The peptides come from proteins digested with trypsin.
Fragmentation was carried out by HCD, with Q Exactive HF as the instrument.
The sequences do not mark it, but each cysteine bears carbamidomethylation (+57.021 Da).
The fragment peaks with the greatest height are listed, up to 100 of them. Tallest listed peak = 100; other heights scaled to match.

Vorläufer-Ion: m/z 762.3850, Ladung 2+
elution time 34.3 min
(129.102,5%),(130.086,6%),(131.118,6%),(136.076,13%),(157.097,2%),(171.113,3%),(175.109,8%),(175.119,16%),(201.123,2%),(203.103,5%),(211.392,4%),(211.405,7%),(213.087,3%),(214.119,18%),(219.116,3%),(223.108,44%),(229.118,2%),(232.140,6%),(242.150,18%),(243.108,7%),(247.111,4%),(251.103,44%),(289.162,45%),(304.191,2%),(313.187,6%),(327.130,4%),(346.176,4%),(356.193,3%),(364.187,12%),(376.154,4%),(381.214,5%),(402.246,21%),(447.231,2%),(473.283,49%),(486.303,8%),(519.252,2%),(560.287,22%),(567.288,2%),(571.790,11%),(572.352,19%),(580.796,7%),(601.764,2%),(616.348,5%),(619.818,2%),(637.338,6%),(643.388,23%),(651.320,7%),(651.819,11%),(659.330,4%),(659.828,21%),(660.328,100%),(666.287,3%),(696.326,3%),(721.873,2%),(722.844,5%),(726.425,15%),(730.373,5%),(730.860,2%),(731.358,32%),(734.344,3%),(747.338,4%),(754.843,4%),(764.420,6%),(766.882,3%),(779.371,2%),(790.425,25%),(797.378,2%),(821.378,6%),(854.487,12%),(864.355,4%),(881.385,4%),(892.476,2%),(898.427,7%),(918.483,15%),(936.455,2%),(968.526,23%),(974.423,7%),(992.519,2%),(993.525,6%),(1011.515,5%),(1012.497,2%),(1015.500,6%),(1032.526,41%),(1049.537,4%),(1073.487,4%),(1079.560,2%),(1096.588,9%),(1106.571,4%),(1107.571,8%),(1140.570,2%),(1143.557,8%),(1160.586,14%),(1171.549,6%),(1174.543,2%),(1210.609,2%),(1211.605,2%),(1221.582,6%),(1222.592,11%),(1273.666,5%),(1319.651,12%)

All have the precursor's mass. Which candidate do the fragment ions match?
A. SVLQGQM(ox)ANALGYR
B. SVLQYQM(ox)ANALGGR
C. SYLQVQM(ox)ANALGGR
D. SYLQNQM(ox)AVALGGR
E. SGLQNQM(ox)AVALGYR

D. A count of matched b and y ions gives 1 for A, 5 for B, 12 for C, 18 for D and 1 for E.

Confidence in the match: high, 99%
Fragment matches: 136.08 -> imm. Y, 171.11 -> internal-AV, 175.12 -> y1, 223.11 -> a2, 232.14 -> y2, 242.15 -> internal-LQ, 243.11 -> internal-QN, 251.10 -> b2, 289.16 -> y3, 346.18 -> b3-H2O, 356.19 -> internal-LQN, 364.19 -> b3, 402.25 -> y4, 473.28 -> y5, 572.35 -> y6, 580.80 -> y11++, 637.34 -> y12++, 643.39 -> y7, 726.43 -> y8-CH4SO, 734.34 -> b6, 790.43 -> y8, 854.49 -> y9-CH4SO, 864.36 -> b7-NH3, 881.39 -> b7, 918.48 -> y9, 968.53 -> y10-CH4SO, 1015.50 -> y10-NH3, 1032.53 -> y10, 1096.59 -> y11-CH4SO, 1143.56 -> y11-NH3, 1160.59 -> y11, 1273.67 -> y12